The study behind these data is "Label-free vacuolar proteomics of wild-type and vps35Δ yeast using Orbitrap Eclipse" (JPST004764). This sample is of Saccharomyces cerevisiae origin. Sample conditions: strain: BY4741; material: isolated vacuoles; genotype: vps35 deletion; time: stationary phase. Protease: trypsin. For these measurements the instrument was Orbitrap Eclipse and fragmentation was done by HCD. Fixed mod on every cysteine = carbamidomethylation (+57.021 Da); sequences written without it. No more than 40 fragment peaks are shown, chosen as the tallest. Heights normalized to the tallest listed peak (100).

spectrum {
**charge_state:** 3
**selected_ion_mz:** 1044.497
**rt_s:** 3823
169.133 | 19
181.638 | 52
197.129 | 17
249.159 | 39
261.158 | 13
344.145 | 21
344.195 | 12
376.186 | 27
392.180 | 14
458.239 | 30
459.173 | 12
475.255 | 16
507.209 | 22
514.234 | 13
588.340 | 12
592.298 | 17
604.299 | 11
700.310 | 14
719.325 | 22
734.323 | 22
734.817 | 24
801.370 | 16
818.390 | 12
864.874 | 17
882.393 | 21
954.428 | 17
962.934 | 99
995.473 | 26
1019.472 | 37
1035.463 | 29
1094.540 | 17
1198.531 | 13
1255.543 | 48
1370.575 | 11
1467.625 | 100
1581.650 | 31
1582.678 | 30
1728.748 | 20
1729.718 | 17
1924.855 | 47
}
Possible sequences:
1) YLDDLDFLVIPVFNPDGYAYTWSHDR: almost certain, 99%
PTMs: none; Calculated mass: 3130.4713 Da; Intensity explained: 83%; Backbone bonds with an ion: 16 of 25; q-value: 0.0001; Protein match: Inactive metallocarboxypeptidase ECM14 (ECM14, P38836); Residues whose order the peaks leave open: Y1-D3, L5-F7, P11-V12, A19-Y20, S23-R26
Annotated peaks:
- 514.234: y4
- 700.310: y5
- 801.370: y6
- 1035.463: y8
- 1198.531: y9
- 1255.543: y10
- 1370.575: y11
- 1467.625: y12
- 734.323: y12^2+
- 1581.650: y13
- 1728.748: y14
- 864.874: y14^2+
- 1924.855: y16
- 962.934: y16^2+
- 1019.472: y17^2+
- 392.180: b3
- 507.209: b4
- 882.393: b7
- 995.473: b8
- 1094.540: b9
- 954.428: y16-17^2+
- 249.159: a2
- 169.133: internal-PV-28
- 197.129: internal-PV
- 261.158: internal-FL
- 344.145: internal-LDD
- 344.195: internal-PVF
- 376.186: internal-LDF
- 458.239: internal-PVFN
- 459.173: internal-DDLD
- 475.255: internal-DFLV
- 734.817: y12^2+ iso1